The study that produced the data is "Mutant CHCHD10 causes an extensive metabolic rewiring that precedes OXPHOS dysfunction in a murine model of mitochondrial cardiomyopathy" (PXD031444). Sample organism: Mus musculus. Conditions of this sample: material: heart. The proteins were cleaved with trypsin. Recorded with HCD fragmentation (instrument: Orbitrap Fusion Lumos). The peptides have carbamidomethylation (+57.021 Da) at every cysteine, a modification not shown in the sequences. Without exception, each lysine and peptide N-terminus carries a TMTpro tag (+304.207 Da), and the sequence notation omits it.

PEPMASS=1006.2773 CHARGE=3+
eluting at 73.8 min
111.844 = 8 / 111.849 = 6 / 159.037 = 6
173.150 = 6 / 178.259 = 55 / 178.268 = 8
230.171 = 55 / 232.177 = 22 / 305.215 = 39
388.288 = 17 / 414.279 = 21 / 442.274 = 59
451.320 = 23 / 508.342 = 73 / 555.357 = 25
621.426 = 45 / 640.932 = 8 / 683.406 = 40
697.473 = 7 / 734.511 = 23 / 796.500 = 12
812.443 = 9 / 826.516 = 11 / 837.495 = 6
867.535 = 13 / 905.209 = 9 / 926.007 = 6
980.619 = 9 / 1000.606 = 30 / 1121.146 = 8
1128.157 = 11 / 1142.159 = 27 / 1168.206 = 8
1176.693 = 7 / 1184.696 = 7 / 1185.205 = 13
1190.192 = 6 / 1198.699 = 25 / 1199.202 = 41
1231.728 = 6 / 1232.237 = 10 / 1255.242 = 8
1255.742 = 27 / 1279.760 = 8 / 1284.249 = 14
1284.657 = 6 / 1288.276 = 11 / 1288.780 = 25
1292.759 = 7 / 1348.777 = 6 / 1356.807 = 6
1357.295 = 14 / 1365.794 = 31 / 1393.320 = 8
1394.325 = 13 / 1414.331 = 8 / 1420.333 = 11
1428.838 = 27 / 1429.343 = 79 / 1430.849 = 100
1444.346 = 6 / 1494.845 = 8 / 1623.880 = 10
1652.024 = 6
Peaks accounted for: 451.320 (y1+), 508.342 (y2+), 621.426 (y3+), 734.511 (y4+), 640.932 (y6++), 697.473 (y7++), 1652.024 (y9+), 826.516 (y9++), 1231.728 (y16++), 1288.276 (y17++), 442.274 (b1+), 555.357 (b2+), 796.500 (b4+), 867.535 (b5+), 980.619 (b6+), 1365.794 (b9+), 1494.845 (b10+), 1623.880 (b11+), 812.443 (b11++), 926.007 (b13++), 1142.159 (b14++), 1198.699 (b15++), 1255.242 (b16++), 1279.760 (y17-NH3++), 1348.777 (b9-NH3+), 1190.192 (b15-NH3++), 414.279 (a1+), 1000.606 (p-NH3+++), 305.215 (cleaved tag), 1199.202 (b15++ M+1), 1232.237 (y16++ M+1), 1288.780 (y17++ M+1)
Candidate: HLQLAIRNDEELNKLLGK
Estimated probability: 99%
Could also be: none found
Modified residues: only the fixed ones
Matched intensity: 51%
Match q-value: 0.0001
Order not fixed by the main ion series: Q3-L4, R7-D9